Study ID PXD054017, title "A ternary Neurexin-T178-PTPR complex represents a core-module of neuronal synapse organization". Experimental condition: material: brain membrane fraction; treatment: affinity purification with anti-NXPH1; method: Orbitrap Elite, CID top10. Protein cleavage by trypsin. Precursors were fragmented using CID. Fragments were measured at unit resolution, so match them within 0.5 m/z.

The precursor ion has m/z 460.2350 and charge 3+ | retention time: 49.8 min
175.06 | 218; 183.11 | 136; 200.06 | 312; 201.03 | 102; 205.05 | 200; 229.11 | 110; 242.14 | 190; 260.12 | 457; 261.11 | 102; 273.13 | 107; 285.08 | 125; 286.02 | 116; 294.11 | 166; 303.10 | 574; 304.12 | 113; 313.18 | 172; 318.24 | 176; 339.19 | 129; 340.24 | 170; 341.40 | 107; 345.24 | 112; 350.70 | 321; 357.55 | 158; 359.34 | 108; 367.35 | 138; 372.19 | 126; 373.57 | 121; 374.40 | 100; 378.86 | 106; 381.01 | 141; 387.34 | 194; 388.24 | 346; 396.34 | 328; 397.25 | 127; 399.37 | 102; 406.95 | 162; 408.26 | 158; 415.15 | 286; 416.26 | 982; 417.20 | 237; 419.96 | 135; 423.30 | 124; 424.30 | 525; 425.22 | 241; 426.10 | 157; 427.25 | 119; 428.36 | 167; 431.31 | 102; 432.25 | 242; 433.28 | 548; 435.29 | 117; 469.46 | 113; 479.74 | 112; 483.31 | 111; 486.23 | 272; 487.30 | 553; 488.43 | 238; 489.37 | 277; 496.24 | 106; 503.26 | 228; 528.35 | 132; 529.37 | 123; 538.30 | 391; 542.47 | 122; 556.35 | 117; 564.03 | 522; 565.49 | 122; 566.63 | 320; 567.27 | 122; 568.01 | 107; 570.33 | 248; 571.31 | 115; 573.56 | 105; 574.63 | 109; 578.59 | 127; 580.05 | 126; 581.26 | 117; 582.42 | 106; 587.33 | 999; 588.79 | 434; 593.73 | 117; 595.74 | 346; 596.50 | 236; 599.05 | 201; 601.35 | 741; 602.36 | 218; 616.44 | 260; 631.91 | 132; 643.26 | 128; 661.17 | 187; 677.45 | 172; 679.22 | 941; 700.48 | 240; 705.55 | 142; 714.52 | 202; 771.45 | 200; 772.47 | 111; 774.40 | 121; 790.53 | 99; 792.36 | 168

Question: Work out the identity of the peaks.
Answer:
- 260.12: y2 +LK
- 388.24: y3 +Q
- 587.33: y5 +QA
- 700.48: y6 +L
- 350.70: y6^2
- 408.26: y7^2 +D
- 538.30: y9^2 +M(ox)L
- 588.79: y10^2 +T
- 679.22: b6
- 340.24: b6^2
- 792.36: b7 +L
- 496.24: b9^2 +QA
- 242.14: y2-18
- 570.33: y5-17
- 487.30: b9-18^2
- 175.06: a2
- 571.31: y5-17+i

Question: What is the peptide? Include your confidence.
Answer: DSTM(ox)LDLQAQLK
Reliability: 99%

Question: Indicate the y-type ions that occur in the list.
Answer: y2, y3, y5, y6, y7, y9 and y10.

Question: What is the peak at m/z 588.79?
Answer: The peak at m/z 588.79 belongs to y10^2, i.e. the last 10 residues (TMLDLQAQLK), charge 2+.

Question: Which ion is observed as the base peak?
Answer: m/z 587.33 is y5: the last 5 residues (QAQLK), charge 1+.